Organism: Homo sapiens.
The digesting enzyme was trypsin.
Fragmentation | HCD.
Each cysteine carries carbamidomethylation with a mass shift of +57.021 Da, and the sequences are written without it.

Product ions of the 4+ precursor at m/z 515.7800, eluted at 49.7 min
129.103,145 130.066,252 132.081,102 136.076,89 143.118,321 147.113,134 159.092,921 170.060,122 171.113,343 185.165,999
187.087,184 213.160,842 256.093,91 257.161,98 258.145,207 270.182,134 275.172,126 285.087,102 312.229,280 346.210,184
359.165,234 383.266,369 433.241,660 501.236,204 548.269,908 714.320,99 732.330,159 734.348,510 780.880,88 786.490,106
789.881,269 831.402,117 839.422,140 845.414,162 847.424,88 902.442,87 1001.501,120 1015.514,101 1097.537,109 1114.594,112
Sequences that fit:
- LVVAVGSSLHSYIWDSAQK | strong, 90%
Modifications: none
Calculated mass: 2059.0738 Da
Precursor error: +8.3 ppm
Bond coverage: 12 of 18
Protein match: WD repeat and coiled-coil-containing protein (WDCP, Q9H6R7)
Residues: 171-189
Taxon: Homo sapiens
Measured neutral mass: 2059.091 Da
Order taken from the database: L1-V2, G6-H10, S11-Y12
Explained peaks:
mz,ion
129.103,y1-H2O
136.076,immonium Y
143.118,int VA-CO
147.113,y1
159.092,immonium W
171.113,int VA
185.165,a2
213.160,b2
257.161,y2-H2O
258.145,y2-NH3
270.182,int VVA
275.172,y2
312.229,b3
346.210,y3
359.165,y6-NH3++
383.266,b4
433.241,y4
548.269,y5
734.348,y6
780.880,y14-H2O++
789.881,y14++
839.422,y15++
847.424,y7
1097.537,y9